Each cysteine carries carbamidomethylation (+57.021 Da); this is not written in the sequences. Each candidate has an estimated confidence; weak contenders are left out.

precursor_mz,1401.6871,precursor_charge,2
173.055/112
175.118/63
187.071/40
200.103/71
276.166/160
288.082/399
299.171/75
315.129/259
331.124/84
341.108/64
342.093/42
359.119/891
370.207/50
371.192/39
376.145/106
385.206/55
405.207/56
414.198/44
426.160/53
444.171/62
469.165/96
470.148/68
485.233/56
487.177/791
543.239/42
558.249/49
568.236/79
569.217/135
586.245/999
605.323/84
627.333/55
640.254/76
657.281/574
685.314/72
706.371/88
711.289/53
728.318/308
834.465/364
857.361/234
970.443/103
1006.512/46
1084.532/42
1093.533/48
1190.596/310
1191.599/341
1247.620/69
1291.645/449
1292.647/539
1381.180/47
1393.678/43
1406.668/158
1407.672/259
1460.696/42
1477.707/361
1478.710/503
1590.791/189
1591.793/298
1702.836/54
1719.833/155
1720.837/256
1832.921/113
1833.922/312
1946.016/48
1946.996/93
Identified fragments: 175.118 y1+ +R; 276.166 y2+ +T; 405.207 y3+ +E; 605.323 y5+ +SL; 706.371 y6+ +T; 834.465 y7+ +K; 1006.512 y9+ +GD; 1190.596 y11+ +PS; 1291.645 y12+ +T; 1406.668 y13+ +D; 1477.707 y14+ +A; 1590.791 y15+ +I; 1719.833 y16+ +E; 1832.921 y17+ +L; 1946.016 y18+ +I; 173.055 b1+ +(carb)-E; 288.082 b2+ +D; 359.119 b3+ +A; 487.177 b4+ +Q; 586.245 b5+ +V; 657.281 b6+ +A; 728.318 b7+ +A; 857.361 b8+ +E; 970.443 b9+ +I; 341.108 b3-H2O+; 469.165 b4-H2O+; 470.148 b4-NH3+; 568.236 b5-H2O+; 569.217 b5-NH3+; 640.254 b6-NH3+; 711.289 b7-NH3+; 331.124 a3+; 558.249 a5+; 187.071 int(DA); 200.103 int(AQ); 299.171 int(AQV); 315.129 int(DAQ); 370.207 int(AQVA); 371.192 int(VAAE); 385.206 int(AAEI); 414.198 int(DAQV); 485.233 int(PSGDK); 1191.599 y11+ iso1; 1292.647 y12+ iso1; 1407.672 y13+ iso1; 1478.710 y14+ iso1; 1591.793 y15+ iso1; 1720.837 y16+ iso1
Call: (carb)-EDAQVAAEILEIADTPSGDKTSLETR, probability 0.99
Modifications: carbamylation on the N-terminus | Formula: C116H192N32O48 | Cleavages seen: 22 of 25 | Protein: Annexin A6 (ANXA6, P08133) | Organism: Homo sapiens | Measured neutral mass: 2801.360 Da

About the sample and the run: The biological material was derived from Homo sapiens. Recorded for this sample: clinical group: histologically normal; time: fetal; material: testis; extract: basic reversed-phase peptide fractionation; method: basic reversed-phase fractionation, LTQ Orbitrap Elite; fraction: 27. Proteolytic enzyme: trypsin. Precursor fragmentation: HCD.